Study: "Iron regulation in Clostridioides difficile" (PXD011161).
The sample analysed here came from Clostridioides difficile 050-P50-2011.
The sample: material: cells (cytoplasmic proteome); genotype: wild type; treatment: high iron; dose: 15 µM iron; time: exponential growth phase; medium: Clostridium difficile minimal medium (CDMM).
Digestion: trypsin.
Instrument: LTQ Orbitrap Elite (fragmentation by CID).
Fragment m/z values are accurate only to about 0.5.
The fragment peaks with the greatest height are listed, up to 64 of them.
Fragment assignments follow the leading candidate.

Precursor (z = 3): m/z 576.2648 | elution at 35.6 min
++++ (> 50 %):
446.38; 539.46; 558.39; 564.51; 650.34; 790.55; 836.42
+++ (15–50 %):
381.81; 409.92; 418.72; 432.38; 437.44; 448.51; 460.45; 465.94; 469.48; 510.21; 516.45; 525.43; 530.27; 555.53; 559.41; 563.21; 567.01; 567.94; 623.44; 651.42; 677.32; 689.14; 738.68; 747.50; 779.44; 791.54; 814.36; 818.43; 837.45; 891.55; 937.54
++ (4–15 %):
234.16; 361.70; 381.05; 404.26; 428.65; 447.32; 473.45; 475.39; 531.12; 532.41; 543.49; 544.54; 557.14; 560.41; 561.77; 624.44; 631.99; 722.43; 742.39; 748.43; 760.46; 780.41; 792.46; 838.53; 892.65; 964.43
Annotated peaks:
m/z 234.16: y2
m/z 563.21: y5
m/z 650.34: y6
m/z 779.44: y7
m/z 836.42: y8
m/z 418.72: y8++
m/z 937.54: y9
m/z 469.48: y9++
m/z 677.32: b5
m/z 790.55: b6
m/z 891.55: b7
m/z 446.38: b7++
m/z 539.46: b9++
m/z 747.50: b13++
m/z 437.44: b7-H2O++
m/z 651.42: y6 isotope
m/z 780.41: y7 isotope
m/z 791.54: b6 isotope
m/z 837.45: y8 isotope
m/z 892.65: b7 isotope
Likeliest peptide: IREDM[Dioxidation]LTGESDDVSK (likely, 80%)
Observed mass: 1725.773 Da